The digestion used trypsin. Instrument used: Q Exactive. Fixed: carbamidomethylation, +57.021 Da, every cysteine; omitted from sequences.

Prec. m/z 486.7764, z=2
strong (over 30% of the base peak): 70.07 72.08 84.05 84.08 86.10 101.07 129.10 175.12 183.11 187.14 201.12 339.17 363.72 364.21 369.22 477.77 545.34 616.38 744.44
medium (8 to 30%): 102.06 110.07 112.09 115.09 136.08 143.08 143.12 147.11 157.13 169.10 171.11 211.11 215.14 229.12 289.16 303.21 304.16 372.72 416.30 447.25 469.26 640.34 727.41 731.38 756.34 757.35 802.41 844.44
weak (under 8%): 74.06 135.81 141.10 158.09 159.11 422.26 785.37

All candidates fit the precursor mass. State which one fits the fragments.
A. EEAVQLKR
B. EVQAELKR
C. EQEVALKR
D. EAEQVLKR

Option B. b and y ions that find a matching peak: 4 for A, 9 for B, 4 for C and 4 for D.

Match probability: 0.99
Matched peaks:
72.08 → immonium V
84.05 → immonium E-H2O
84.08 → immonium K-NH3
86.10 → immonium L/I
101.07 → immonium Q
102.06 → a1
112.09 → immonium R-NH3
158.09 → y1-NH3
175.12 → y1
201.12 → a2
211.11 → b2-H2O
229.12 → b2
303.21 → y2
339.17 → b3-H2O
363.72 → y6-H2O(2+)
364.21 → y6-NH3(2+)
372.72 → y6(2+)
416.30 → y3
422.26 → y7(2+)
477.77 → prec-H2O(2+)
545.34 → y4
616.38 → y5
727.41 → y6-NH3
744.44 → y6